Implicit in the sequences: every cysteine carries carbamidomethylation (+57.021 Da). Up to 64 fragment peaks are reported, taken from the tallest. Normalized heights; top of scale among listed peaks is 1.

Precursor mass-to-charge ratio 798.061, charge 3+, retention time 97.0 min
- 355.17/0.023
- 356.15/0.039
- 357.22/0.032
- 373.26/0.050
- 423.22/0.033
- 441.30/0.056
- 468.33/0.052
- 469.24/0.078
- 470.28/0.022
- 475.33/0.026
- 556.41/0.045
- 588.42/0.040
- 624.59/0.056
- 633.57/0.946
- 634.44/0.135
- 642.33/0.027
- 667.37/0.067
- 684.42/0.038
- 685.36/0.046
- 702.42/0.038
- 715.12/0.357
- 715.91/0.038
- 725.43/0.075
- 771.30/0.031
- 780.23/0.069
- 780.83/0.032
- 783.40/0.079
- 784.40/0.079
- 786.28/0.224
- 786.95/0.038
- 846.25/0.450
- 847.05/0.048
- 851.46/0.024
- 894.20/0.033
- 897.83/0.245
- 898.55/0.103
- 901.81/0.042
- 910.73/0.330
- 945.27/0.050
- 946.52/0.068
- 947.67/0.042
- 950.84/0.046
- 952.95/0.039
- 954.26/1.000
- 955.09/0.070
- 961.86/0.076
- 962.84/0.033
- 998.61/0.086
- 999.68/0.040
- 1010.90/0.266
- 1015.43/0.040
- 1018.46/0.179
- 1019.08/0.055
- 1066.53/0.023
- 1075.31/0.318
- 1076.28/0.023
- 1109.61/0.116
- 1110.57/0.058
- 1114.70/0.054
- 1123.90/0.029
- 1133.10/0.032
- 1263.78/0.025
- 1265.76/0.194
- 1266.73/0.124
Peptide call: QDEISEVYYPGLTATHLEQAK
Match confidence: likely
Next best: QDEISEVYYPGLTTAHLEQAK - long shot
Neutral mass: 2391.161 Da
Fragment assignments for the first candidate:
- 355.17/0.023 b3-H2O+
- 356.15/0.039 b3-NH3+
- 357.22/0.032 none
- 373.26/0.050 b3+
- 423.22/0.033 none
- 441.30/0.056 none
- 468.33/0.052 b4-H2O+
- 469.24/0.078 b4-NH3+
- 470.28/0.022 b4-NH3+ iso1
- 475.33/0.026 y4+
- 556.41/0.045 none
- 588.42/0.040 y5+
- 624.59/0.056 none
- 633.57/0.946 y12++
- 634.44/0.135 none
- 642.33/0.027 none
- 667.37/0.067 none
- 684.42/0.038 b6-H2O+
- 685.36/0.046 b6-NH3+
- 702.42/0.038 b6+
- 715.12/0.357 y13++
- 715.91/0.038 none
- 725.43/0.075 y6+
- 771.30/0.031 none
- 780.23/0.069 none
- 780.83/0.032 none
- 783.40/0.079 b7-H2O+
- 784.40/0.079 none
- 786.28/0.224 none
- 786.95/0.038 none
- 846.25/0.450 y15++
- 847.05/0.048 none
- 851.46/0.024 none
- 894.20/0.033 none
- 897.83/0.245 y8+
- 898.55/0.103 none
- 901.81/0.042 none
- 910.73/0.330 y16++
- 945.27/0.050 none
- 946.52/0.068 b8-H2O+
- 947.67/0.042 b8-H2O+ iso1
- 950.84/0.046 none
- 952.95/0.039 none
- 954.26/1.000 y17++
- 955.09/0.070 none
- 961.86/0.076 none
- 962.84/0.033 none
- 998.61/0.086 y9+
- 999.68/0.040 y9+ iso1
- 1010.90/0.266 y18++
- 1015.43/0.040 none
- 1018.46/0.179 none
- 1019.08/0.055 none
- 1066.53/0.023 none
- 1075.31/0.318 y19++
- 1076.28/0.023 none
- 1109.61/0.116 b9-H2O+
- 1110.57/0.058 none
- 1114.70/0.054 none
- 1123.90/0.029 none
- 1133.10/0.032 none
- 1263.78/0.025 none
- 1265.76/0.194 y12+
- 1266.73/0.124 y12+ iso1

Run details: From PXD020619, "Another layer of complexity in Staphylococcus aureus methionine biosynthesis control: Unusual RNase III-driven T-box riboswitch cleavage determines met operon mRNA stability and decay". The specimen is from Staphylococcus aureus subsp. aureus str. Newman. Peptides were produced with trypsin as the protease. Tandem mass spectra were obtained by CID. The fragment scans are low resolution (about ±0.5 m/z).